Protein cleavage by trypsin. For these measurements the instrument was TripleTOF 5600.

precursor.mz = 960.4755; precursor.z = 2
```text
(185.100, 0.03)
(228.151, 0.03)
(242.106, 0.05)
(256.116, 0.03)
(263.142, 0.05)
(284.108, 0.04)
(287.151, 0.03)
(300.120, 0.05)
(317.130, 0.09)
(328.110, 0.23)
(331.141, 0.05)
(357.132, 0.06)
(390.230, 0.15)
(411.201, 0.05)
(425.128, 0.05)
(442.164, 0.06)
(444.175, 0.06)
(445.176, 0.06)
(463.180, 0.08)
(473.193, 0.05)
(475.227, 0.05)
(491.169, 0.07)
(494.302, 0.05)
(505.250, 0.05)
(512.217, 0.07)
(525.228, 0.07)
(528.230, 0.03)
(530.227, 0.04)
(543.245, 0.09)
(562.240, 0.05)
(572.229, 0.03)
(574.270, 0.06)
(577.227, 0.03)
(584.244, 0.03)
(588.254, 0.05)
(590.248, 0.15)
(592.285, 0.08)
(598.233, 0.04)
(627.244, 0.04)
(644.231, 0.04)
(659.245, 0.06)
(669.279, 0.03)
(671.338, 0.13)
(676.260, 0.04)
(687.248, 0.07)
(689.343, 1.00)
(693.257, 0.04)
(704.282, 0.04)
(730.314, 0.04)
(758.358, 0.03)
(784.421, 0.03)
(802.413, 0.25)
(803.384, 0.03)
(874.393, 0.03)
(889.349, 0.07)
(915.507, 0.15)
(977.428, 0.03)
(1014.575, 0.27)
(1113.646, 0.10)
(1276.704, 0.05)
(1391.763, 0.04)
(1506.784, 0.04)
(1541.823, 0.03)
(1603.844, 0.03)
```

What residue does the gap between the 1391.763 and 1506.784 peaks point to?
The interval measures 115.021 and matches aspartate (D), residue mass 115.027.

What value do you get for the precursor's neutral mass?
(m/z − 1.00728) × 2 = 1918.936 Da.

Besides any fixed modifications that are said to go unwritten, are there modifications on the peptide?
No, nothing to report.

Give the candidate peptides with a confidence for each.
MANPDDYVVLIPSDGSVK
Conf.: 99%

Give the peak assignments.
y4 (390.230), y6 +SD (592.285), y7 +P (689.343), y9 +LI (915.507), y10 +V (1014.575), y11 +V (1113.646), y12 +Y (1276.704), y13 +D (1391.763), y14 +D (1506.784), y15 +P (1603.844), y15++ (802.413), b3 +MAN (317.130), b6 +PDD (644.231), y7-H2O (671.338), y8-H2O (784.421), b8-NH3 (889.349), internal PDD (328.110)